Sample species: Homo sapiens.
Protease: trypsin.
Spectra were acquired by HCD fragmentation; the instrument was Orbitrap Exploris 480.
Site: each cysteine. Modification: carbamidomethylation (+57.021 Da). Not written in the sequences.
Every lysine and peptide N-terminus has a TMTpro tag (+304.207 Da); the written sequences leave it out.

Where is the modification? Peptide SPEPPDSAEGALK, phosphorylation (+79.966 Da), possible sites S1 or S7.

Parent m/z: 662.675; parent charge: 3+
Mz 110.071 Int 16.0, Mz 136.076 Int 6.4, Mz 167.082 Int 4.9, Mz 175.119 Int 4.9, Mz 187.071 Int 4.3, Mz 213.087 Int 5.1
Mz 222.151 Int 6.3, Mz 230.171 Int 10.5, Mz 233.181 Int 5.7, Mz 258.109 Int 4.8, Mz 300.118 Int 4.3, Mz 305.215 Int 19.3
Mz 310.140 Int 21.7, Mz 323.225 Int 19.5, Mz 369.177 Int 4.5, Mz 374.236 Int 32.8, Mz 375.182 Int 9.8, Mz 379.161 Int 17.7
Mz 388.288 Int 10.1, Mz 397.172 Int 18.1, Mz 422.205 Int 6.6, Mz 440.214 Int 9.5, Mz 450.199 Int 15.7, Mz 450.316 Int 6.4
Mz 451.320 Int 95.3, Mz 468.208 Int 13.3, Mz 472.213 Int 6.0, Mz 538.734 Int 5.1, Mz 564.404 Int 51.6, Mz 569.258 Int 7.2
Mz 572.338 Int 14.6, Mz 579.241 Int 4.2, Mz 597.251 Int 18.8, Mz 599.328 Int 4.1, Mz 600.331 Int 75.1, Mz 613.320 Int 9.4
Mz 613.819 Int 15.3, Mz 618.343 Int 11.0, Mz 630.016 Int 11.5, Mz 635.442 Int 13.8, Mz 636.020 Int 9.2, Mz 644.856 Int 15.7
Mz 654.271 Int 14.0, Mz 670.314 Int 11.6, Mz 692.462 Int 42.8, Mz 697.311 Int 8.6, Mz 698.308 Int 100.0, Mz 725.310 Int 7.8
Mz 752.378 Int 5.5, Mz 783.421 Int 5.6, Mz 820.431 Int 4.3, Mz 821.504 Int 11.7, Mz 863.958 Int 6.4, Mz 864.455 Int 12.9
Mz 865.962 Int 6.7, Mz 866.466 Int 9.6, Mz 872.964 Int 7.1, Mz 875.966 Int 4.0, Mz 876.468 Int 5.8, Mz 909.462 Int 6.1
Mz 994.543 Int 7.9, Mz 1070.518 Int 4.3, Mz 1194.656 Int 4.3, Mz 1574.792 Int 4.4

The signal assigned to b1+ at 472.213, y10++ at 644.856 and b3+ at 698.308 is compatible with S1 and not with S7. The location is S1: S[+79.9663]PEPPDSAEGALK.

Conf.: very high
Peak annotations:
* 451.320 = y1+
* 564.404 = y2+
* 635.442 = y3+
* 692.462 = y4+
* 821.504 = y5+
* 644.856 = y10++
* 472.213 = b1+
* 698.308 = b3+
* 600.331 = b3-H3PO4+
* 909.462 = b6-H3PO4+
* 670.314 = a3+
* 630.016 = precursor-H3PO4+++
* 187.071 = internal EG
* 213.087 = internal PD
* 258.109 = internal AEG
* 300.118 = internal PDS
* 310.140 = internal PPD
* 397.172 = internal PPDS
* 468.208 = internal PPDSA
* 597.251 = internal PPDSAE
* 305.215 = intact tag